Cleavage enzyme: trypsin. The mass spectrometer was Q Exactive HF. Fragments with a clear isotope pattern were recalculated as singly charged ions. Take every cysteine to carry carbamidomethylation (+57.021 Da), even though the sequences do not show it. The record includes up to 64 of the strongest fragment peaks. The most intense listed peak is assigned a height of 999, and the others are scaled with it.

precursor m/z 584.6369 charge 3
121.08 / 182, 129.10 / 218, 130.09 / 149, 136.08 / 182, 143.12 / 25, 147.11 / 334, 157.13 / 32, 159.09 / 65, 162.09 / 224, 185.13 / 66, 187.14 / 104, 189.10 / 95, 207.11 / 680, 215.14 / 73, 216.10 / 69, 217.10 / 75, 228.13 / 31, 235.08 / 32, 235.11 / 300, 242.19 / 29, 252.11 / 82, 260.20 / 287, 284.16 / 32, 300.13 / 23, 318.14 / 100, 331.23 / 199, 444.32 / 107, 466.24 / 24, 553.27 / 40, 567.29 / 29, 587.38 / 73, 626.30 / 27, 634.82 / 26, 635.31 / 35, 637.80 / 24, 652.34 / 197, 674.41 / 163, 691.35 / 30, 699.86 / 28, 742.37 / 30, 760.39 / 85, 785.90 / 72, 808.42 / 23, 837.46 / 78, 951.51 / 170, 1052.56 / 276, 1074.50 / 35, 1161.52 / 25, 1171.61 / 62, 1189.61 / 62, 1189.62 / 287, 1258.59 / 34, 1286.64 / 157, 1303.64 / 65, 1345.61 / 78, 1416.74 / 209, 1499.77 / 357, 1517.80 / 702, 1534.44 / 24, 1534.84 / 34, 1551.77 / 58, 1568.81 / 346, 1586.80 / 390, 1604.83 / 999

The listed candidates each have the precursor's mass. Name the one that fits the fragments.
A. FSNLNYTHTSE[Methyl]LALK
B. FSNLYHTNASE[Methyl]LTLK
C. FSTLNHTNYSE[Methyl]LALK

Option: C; peptide: FSTLNHTNYSE[Methyl]LALK.

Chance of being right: 0.90
Peak annotations: 1604.83 = y14; 1517.80 = y13; 207.11 = a2; 1586.80 = y14-H2O; 1499.77 = y13-H2O; 147.11 = y1; 235.11 = b2; 260.20 = y2; 1189.62 = y10; 1052.56 = y9; 129.10 = y1-H2O; 1416.74 = y12; 331.23 = y3; 652.34 = y11^2; 136.08 = imm Y; 951.51 = y8; 674.41 = y6; 1286.64 = y11-NH3; 130.09 = y1-NH3; 444.32 = y4; 187.14 = int. TL-CO; 318.14 = b3-H2O; 252.11 = int. NH; 837.46 = y7; 217.10 = b2-H2O; 587.38 = y5; 215.14 = int. TL; 216.10 = int. TN; 185.13 = int. LA; 1171.61 = y10-H2O; 157.13 = int. LA-CO; 228.13 = int. LN; 242.19 = y2-H2O; 466.24 = int. TLNH